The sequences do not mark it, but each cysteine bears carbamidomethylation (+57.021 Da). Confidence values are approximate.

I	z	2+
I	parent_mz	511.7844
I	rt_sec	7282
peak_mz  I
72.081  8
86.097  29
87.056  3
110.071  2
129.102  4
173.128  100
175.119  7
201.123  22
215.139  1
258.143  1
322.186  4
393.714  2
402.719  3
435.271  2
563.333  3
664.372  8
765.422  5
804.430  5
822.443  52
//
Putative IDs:
* SLGTTQLFR (99%)
PTMs: none
Theoretical neutral mass: 1021.5556 Da
Mass error: -1.4 ppm
Intensity explained: 92%
Backbone bonds with an ion: 7 of 8
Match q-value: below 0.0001
Neutral mass: 1021.554 Da
What each peak is: 86.10 is imm L/I | 173.13 is a_2 | 175.12 is y_1 | 201.12 is b_2 | 258.14 is b_3 | 322.19 is y_2 | 402.72 is y_7-18^2 | 435.27 is y_3 | 563.33 is y_4 | 664.37 is y_5 | 765.42 is y_6 | 804.43 is y_7-18 | 822.44 is y_7

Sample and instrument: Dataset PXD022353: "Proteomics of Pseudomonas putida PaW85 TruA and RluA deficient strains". Sample source (organism): Pseudomonas putida KT2440. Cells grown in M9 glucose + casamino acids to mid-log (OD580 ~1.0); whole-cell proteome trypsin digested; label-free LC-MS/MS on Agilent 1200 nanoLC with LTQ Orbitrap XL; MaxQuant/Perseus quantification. Sample conditions: strain: PaW85 (KT2440 isogenic); material: whole cells; genotype: wild type; medium: M9 glucose + casamino acids; time: mid-log phase. Digested with trypsin. The instrument used was LTQ Orbitrap XL.